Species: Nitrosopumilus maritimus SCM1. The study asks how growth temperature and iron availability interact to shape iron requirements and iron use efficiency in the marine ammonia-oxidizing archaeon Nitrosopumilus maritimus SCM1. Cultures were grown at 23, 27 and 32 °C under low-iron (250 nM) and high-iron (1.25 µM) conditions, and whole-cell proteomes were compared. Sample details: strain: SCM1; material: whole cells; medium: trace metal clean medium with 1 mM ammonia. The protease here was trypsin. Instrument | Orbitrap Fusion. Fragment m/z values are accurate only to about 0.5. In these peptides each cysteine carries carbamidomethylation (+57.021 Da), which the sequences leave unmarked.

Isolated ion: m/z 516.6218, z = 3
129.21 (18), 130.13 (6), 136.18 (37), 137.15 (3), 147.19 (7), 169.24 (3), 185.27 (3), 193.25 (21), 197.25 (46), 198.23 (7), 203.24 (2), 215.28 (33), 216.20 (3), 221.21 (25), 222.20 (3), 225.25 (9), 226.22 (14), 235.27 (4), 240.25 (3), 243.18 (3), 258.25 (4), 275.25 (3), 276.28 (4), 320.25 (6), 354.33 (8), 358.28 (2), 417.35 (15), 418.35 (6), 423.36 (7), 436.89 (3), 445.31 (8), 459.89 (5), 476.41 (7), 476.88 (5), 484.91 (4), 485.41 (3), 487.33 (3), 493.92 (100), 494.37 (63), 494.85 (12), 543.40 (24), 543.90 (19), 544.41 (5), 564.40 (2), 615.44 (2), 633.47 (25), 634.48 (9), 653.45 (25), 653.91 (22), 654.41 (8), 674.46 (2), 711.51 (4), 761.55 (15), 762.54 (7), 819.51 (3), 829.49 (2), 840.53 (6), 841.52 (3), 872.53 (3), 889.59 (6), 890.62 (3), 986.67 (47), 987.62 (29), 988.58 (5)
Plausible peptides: {"EIGYVPQKPIFEK": "confident"}
Modifications: none; Calculated mass: 1546.8395 Da; Species: Nitrosopumilus maritimus; Order taken from the database: E1-I2, P9-I10
Peak labels: y_1 (147.19), y_2 (276.28), y_3 (423.36), y_5 (633.47), y_6 (761.55), y_7 (889.59), y_8 (986.67), y_8++ (493.92), y_9++ (543.40), y_10+++ (417.35), y_11++ (653.45), b_2 (243.18), y_1-H2O (129.21), y_2-H2O (258.25), y_5-H2O (615.44), b_2-H2O (225.25), a_2 (215.28), immonium Y (136.18), y_5 iso1 (634.48), y_6 iso1 (762.54), y_7 iso1 (890.62), y_8 iso1 (987.62)